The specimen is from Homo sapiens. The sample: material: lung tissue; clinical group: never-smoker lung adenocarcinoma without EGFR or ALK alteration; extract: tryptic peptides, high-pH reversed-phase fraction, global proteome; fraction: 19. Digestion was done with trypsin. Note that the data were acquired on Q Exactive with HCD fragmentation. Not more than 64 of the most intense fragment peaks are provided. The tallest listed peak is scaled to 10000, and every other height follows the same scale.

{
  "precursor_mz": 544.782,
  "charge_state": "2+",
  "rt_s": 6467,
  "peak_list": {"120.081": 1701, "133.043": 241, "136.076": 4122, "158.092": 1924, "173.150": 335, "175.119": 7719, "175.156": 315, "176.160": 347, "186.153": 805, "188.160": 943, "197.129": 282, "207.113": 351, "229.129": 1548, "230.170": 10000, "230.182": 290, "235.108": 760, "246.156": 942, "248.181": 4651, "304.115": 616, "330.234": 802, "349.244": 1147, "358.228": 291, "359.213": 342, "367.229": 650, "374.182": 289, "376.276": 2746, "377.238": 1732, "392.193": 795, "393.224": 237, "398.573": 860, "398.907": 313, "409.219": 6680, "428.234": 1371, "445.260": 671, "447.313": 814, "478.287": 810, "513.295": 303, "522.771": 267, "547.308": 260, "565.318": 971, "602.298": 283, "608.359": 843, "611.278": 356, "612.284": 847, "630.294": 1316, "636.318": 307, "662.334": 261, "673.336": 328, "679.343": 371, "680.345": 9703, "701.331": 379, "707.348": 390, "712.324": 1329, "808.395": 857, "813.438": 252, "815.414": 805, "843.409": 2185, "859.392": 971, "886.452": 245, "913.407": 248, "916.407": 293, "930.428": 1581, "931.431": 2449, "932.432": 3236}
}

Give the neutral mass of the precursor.
The value is 1087.549 Da, the product of (m/z − 1.00728) and 2.

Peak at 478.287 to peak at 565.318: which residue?
A gap of 87.031 fits serine (S), residue mass 87.032.

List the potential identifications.
(+229.16)-FTSDYAR (99%)

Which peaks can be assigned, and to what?
120.081 [F immonium] | 136.076 [Y immonium] | 158.092 [y1-NH3] | 175.119 [y1] | 207.113 [internal YA-CO] | 229.129 [y2-NH3] | 230.170 [cleaved tag] | 235.108 [internal YA] | 246.156 [y2] | 304.115 [internal TSD] | 349.244 [a1] | 377.238 [b1] | 392.193 [y3-NH3] | 409.219 [y3] | 478.287 [b2] | 547.308 [b3-H2O] | 565.318 [b3] | 611.278 [y5] | 662.334 [b4-H2O] | 680.345 [b4] | 712.324 [y6] | 815.414 [a5] | 843.409 [b5]

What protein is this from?
Zinc finger protein 268 (ZNF268, Q14587), residues 215 to 221; number of other genes with the same peptide: 1.